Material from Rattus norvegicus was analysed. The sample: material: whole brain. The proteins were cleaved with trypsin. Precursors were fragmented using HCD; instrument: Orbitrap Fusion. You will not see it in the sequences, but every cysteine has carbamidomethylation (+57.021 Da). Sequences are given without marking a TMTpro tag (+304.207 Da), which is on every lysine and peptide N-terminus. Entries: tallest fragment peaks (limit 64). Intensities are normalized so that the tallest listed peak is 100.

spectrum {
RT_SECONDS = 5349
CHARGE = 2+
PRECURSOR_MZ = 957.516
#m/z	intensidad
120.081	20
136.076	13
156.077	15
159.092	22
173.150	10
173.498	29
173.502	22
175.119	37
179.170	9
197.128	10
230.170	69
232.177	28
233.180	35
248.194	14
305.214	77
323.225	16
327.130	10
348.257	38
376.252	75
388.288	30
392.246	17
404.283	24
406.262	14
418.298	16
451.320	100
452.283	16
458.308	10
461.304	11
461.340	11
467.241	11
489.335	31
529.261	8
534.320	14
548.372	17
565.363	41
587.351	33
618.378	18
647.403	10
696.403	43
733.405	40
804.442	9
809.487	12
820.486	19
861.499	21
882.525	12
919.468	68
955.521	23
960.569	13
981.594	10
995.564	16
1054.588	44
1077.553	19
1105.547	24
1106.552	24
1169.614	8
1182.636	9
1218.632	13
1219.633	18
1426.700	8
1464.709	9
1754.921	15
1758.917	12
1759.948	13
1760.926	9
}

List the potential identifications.
1. AIEDADWIMNK: secure

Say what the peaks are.
451.320 (y1), 565.363 (y2), 696.403 (y3), 809.487 (y4), 995.564 (y5), 376.252 (b1), 489.335 (b2), 618.378 (b3), 733.405 (b4), 804.442 (b5), 919.468 (b6), 1105.547 (b7), 1218.632 (b8), 348.257 (a1), 461.340 (a2), 1077.553 (a7), 159.092 (Imm-W), 305.214 (tag ion), 1106.552 (b7 M+1), 1219.633 (b8 M+1)

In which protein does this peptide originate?
LYR motif-containing protein 9 (Lyrm9, B2RZD7), residues 63 to 73.

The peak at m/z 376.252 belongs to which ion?
You are looking at b1 at m/z 376.252, which corresponds to the first residue (A), charge 1+.

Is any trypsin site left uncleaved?
There are none.